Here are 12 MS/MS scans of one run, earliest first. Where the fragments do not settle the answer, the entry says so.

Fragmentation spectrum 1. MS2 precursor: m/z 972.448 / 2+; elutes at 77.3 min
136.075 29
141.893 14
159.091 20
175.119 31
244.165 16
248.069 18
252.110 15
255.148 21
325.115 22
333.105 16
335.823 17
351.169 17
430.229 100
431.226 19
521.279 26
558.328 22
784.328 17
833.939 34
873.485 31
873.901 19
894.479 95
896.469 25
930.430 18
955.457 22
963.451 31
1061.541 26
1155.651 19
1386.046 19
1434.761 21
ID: C(cam)STC(cam)PYLGMPAFKPGEK at M+1
Chance of being right: 0.90
Alternative assignments: none
Backbone bonds with an ion: 6 of 16
Fragment ions: 136.075 Y immonium, 248.069 b2, 430.229 y4, 558.328 y5, 873.485 y8, 963.451 prec-NH3²⁺, 1061.541 y10, 1434.761 y13

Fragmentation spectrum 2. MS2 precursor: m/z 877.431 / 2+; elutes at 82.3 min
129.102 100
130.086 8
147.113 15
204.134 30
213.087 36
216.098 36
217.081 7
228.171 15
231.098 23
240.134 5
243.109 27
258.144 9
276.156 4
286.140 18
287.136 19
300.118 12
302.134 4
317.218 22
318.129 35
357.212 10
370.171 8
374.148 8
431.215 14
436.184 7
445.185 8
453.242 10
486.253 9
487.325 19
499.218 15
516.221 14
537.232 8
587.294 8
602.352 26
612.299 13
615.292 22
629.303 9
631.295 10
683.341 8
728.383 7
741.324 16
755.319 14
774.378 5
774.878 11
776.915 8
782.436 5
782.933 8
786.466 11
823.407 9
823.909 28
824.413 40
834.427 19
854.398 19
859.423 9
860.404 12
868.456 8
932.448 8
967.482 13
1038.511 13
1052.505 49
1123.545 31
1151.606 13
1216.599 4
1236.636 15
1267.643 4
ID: SQATEIAPTIGFTC(cam)EK at M+1
Chance of being right: 0.99
Alternative assignments: none
Backbone bonds with an ion: 12 of 15
Fragment ions: 129.102 y1-H2O, 130.086 y1-NH3, 147.113 y1, 216.098 b2, 258.144 y2-H2O, 276.156 y2, 287.136 b3, 302.134 int. ATE, 370.171 b4-H2O, 436.184 y3, 499.218 b5-H2O, 537.232 y4, 612.299 b6-H2O, 683.341 y12²⁺, 741.324 y6, 824.413 y15-H2O²⁺, 854.398 y7, 1052.505 y9, 1123.545 y10, 1236.636 y11

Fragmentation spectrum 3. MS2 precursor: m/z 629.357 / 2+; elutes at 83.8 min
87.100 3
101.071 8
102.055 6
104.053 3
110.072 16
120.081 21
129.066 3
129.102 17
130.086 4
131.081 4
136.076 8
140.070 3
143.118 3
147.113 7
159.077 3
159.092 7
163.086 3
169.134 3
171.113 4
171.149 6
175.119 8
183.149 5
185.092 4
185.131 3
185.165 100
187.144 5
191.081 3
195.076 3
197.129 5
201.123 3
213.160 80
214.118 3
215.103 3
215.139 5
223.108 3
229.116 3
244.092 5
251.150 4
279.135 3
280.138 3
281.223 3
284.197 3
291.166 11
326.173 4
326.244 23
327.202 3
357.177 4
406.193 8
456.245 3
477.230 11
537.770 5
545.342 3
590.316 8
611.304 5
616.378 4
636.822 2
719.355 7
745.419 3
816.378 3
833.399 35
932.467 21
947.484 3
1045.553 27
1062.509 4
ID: LVLVNELADGSK
Chance of being right: 0.99
Alternative assignments: none
Backbone bonds with an ion: 9 of 11
Fragment ions: 102.055 E immonium, 129.102 y1-H2O, 130.086 y1-NH3, 147.113 y1, 185.165 a2, 213.160 b2, 214.118 int. VN, 244.092 int. NE, 291.166 y3, 326.244 b3, 327.202 int. LVN, 357.177 int. NEL, 406.193 y4, 456.245 int. LVNE, 477.230 y5, 590.316 y6, 719.355 y7, 816.378 y8-NH3, 833.399 y8, 932.467 y9, 1045.553 y10

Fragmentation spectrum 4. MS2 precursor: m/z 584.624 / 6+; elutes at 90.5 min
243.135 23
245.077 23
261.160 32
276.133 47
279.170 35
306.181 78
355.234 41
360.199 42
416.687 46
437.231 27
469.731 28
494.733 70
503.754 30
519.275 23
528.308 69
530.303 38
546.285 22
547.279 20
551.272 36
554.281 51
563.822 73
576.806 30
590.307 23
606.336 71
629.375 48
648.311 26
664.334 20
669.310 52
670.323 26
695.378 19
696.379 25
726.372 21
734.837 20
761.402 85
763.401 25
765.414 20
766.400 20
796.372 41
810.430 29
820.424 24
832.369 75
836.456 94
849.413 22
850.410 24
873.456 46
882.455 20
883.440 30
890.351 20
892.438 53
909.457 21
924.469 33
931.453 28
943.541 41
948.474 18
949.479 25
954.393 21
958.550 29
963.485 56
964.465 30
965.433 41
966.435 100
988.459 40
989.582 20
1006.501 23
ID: INMEDAHTEILSLKEDKNTAFLGVYDGHGGAR at M+1
Chance of being right: 0.55
Alternative assignments: none of these (prob. 0.45)
Fragment ions: 360.199 y4, 416.687 y8²⁺, 494.733 y10²⁺, 551.272 y11²⁺, 554.281 y6, 669.310 y7, 832.369 y8, 931.453 y9, 988.459 y10

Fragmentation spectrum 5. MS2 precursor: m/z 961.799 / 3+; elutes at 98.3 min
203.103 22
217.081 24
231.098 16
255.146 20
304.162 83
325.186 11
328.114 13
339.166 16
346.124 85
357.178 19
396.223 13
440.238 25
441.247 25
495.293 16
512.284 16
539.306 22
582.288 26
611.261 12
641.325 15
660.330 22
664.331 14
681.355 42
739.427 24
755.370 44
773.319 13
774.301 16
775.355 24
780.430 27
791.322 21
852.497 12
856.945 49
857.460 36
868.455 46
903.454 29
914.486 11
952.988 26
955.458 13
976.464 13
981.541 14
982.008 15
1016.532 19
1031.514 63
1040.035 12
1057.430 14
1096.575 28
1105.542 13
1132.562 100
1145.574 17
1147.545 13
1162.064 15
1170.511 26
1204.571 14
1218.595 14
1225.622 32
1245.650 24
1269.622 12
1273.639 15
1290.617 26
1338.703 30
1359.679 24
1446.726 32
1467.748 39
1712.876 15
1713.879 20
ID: SEETLNMDHIPTQLQEIKDLQDER at M+1
Chance of being right: 0.99
Alternative assignments: none
Backbone bonds with an ion: 14 of 23
Fragment ions: 217.081 b2, 304.162 y2, 328.114 b3-H2O, 346.124 b3, 357.178 int. DLQ, 660.330 y5, 775.355 y6, 856.945 y14²⁺, 903.454 y7, 955.458 prec-H2O³⁺, 982.008 y16²⁺, 1016.532 y8, 1057.430 b9, 1145.574 y9, 1162.064 y19²⁺, 1170.511 b10, 1218.595 y20²⁺, 1273.639 y10, 1712.876 y14, 1713.879 y14 isotope

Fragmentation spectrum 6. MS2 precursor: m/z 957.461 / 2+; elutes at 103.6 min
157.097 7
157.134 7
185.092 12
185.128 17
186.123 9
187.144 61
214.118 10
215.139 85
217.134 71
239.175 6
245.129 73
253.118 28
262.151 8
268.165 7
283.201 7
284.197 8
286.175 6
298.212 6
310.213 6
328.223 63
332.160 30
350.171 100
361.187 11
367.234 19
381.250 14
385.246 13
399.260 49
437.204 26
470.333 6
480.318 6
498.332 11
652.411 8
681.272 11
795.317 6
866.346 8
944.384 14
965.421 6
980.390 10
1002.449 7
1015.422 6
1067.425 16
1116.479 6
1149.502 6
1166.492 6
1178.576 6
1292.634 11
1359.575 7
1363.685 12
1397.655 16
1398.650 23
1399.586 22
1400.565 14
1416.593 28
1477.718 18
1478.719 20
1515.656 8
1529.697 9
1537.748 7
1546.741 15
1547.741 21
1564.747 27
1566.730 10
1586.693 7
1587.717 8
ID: TLLAVGGWNHENANSPFS
Chance of being right: 0.99
Alternative assignments: none
Backbone bonds with an ion: 11 of 17
Fragment ions: 157.097 int. VG, 157.134 int. LA-CO, 185.092 int. SP, 185.128 int. LA, 187.144 a2, 214.118 int. VGG, 215.139 b2, 217.134 int. PF-CO, 245.129 int. PF, 253.118 y2, 284.197 int. LAV, 298.212 int. LLA, 310.213 b3-H2O, 328.223 b3, 332.160 y3-H2O, 350.171 y3, 381.250 b4-H2O, 399.260 b4, 437.204 y4, 470.333 a5, 480.318 b5-H2O, 498.332 b5, 1116.479 y10, 1292.634 b12, 1359.575 y12, 1363.685 b13, 1416.593 y13, 1477.718 b14, 1478.719 b14 isotope, 1515.656 y14, 1546.741 b15-H2O, 1547.741 b15-NH3, 1564.747 b15, 1586.693 y15

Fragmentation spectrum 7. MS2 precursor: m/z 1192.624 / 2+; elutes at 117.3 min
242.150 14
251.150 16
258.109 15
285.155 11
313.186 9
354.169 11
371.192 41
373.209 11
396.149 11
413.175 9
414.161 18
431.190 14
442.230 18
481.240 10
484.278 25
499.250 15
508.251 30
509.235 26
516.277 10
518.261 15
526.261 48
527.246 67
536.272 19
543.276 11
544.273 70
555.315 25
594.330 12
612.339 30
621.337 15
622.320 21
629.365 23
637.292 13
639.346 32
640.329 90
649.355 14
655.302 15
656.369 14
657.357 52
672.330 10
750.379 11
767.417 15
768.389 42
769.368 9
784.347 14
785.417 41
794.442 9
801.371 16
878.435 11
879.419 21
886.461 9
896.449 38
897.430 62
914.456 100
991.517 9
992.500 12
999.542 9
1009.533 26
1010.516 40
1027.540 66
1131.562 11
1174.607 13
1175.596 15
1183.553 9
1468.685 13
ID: IDKDAIVLLLEDC(cam)PEEGLNPK at M+3
Chance of being right: 0.40
Alternative assignments: NAGESIYLKC(cam)ISSQDLASRIR at M+3 (prob. 0.10); none of these (prob. 0.50)
More than one sequence is compatible with the scan.
Fragment ions under the best match: 543.276 b5, 639.346 b6-NH3, 640.329 y6-NH3, 656.369 b6, 657.357 y6, 768.389 y7-H2O, 769.368 y7-NH3

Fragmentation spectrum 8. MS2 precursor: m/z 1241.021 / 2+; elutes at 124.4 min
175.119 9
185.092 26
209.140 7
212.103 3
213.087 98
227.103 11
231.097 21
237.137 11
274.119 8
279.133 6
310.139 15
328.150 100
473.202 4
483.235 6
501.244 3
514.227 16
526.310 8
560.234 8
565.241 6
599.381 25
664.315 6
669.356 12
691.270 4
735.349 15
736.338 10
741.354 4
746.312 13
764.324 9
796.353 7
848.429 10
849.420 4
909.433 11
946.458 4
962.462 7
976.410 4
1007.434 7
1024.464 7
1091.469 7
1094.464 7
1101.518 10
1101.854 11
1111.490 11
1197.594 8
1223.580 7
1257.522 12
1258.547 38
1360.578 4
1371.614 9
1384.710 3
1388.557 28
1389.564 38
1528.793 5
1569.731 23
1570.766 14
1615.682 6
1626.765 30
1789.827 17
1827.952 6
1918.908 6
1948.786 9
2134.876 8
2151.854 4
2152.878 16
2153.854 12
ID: HVYTPDYMSYMPETYSWPN(deam)P at M+2
Chance of being right: 0.85
Alternative assignments: none of these (prob. 0.15)
Backbone bonds with an ion: 10 of 19
Fragment ions: 209.140 a2, 213.087 y2-H2O, 231.097 y2, 237.137 b2, 310.139 y3-H2O, 328.150 y3, 483.235 b4-H2O, 501.244 b4, 514.227 y4, 746.312 y6-H2O, 764.324 y6, 976.410 y8-H2O, 1007.434 b8, 1091.469 y9, 1094.464 b9, 1257.522 b10, 1388.557 b11, 1389.564 b11 isotope, 2151.854 b17

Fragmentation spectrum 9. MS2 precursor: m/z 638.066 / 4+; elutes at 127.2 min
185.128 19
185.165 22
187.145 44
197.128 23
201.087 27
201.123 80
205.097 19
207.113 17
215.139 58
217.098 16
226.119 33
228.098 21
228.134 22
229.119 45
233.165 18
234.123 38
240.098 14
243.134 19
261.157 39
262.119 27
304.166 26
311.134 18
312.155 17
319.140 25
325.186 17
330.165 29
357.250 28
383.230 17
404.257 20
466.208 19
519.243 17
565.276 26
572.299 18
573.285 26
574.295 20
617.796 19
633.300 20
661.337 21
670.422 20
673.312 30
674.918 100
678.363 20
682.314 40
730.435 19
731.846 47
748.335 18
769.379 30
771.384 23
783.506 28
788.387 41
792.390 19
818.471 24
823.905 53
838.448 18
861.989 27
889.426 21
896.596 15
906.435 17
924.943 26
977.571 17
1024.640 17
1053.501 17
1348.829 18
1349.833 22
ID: LTDIEQAMALVEEAQHHLEENK at M+1
Chance of being right: 0.50
Alternative assignments: ITDIEQAMALVEEAQHHLEENK at M+1 (prob. 0.50)
These differ only by I and L, which have the same mass.
Fragment ions under the best match: 187.145 a2, 197.128 b2-H2O, 215.139 b2, 261.157 y2, 312.155 b3-H2O, 330.165 b3, 519.243 y4, 572.299 b5, 617.796 y10²⁺, 633.300 prec-H2O⁴⁺, 673.312 y11-H2O²⁺, 682.314 y11²⁺, 731.846 y12²⁺, 769.379 y6, 771.384 b7, 788.387 y13²⁺, 823.905 y14²⁺, 889.426 y15²⁺, 906.435 y7, 924.943 y16²⁺, 1053.501 y18²⁺

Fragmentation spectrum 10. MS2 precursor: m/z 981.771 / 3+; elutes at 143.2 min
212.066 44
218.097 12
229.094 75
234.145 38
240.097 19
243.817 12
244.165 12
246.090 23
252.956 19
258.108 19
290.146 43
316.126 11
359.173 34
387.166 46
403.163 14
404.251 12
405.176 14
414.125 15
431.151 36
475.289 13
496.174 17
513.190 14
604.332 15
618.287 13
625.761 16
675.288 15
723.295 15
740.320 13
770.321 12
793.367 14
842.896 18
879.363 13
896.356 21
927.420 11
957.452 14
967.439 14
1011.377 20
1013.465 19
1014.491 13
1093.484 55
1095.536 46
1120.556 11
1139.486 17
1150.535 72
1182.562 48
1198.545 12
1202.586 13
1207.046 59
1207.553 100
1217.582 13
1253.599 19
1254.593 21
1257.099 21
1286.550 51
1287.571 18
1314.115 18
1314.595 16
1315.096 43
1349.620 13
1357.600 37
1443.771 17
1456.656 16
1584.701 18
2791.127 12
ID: NNSDVNLC(cam)NDLVQAVFKDLC(cam)MSDDR at M+1
Chance of being right: 0.50
Alternative assignments: NNSDVN(deam)LC(cam)NDLVQAVFKDLC(cam)MSDDR (prob. 0.25); NNSDVNLC(cam)NDLVQ(deam)AVFKDLC(cam)MSDDR (prob. 0.10); none of these (prob. 0.15)
Fragment ions under the best match: 212.066 b2-NH3, 229.094 b2, 290.146 y2, 316.126 b3, 387.166 y3-H2O, 405.176 y3, 414.125 b4-NH3, 431.151 b4, 513.190 b5-NH3, 740.320 b7-NH3, 896.356 y7, 957.452 b17-H2O²⁺, 1011.377 y8, 1013.465 y17²⁺, 1093.484 y18²⁺, 1139.486 y9, 1198.545 y20-NH3²⁺, 1207.046 y20²⁺, 1207.553 y20²⁺ isotope, 1286.550 y10, 1314.115 y22²⁺, 1357.600 y23²⁺, 1456.656 y12, 1584.701 y13

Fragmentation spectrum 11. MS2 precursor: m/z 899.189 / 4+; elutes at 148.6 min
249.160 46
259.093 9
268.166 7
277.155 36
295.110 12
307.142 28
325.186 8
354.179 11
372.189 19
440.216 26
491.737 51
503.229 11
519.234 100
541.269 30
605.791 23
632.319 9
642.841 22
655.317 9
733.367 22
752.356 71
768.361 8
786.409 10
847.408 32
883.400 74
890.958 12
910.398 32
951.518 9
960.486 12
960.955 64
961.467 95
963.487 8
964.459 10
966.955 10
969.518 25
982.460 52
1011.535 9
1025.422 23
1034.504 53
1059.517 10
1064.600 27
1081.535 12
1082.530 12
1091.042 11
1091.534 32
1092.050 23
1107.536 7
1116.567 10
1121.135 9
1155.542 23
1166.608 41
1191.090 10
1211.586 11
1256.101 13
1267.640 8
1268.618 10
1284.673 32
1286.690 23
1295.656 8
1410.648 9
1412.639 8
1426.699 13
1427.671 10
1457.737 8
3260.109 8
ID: HSVDLAEMVVEAEIFPAVLNC(cam)LKDPDEYVC(cam)K at M+3
Chance of being right: 0.90
Alternative assignments: none
Backbone bonds with an ion: 12 of 30
Fragment ions: 268.166 int. PAV, 307.142 y2, 491.737 b9²⁺, 541.269 b10²⁺, 605.791 b11²⁺, 752.356 b7, 883.400 b8, 910.398 y7, 960.486 b18-H2O²⁺, 960.955 y16²⁺, 964.459 b9-H2O, 982.460 b9, 1025.422 y8, 1034.504 y17²⁺, 1081.535 b10, 1082.530 y18-NH3²⁺, 1091.042 y18²⁺, 1091.534 y18²⁺ isotope, 1155.542 y19²⁺, 1191.090 y20²⁺, 1410.648 b13

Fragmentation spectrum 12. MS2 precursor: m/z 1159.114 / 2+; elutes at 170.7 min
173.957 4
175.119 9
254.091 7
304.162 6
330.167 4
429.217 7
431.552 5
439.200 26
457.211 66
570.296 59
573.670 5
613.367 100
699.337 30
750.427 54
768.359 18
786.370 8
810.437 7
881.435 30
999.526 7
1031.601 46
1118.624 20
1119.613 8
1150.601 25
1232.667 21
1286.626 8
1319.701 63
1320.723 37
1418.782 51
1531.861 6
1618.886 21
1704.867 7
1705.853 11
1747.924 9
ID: C(pyrocam)LSILESIVSNSPALHPLVER
Chance of being right: 0.70
Alternative assignments: none of these (prob. 0.30)
Fragment ions: 175.119 y1, 304.162 y2, 330.167 int. LES, 429.217 a4, 439.200 b4-H2O, 457.211 b4, 570.296 b5, 613.367 y5, 699.337 b6, 750.427 y6, 768.359 b7-H2O, 786.370 b7, 881.435 b8-H2O, 1031.601 y9, 1118.624 y10, 1150.601 prec-NH3²⁺, 1232.667 y11, 1286.626 b12, 1319.701 y12, 1418.782 y13, 1531.861 y14, 1618.886 y15, 1704.867 b16, 1747.924 y16

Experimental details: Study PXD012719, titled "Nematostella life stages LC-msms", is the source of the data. The origin of the sample is Nematostella vectensis. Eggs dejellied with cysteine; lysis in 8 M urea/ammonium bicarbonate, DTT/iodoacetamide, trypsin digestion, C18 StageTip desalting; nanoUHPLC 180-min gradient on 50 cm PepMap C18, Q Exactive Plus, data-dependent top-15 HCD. The enzyme used for digestion was trypsin. The spectra were recorded with HCD fragmentation.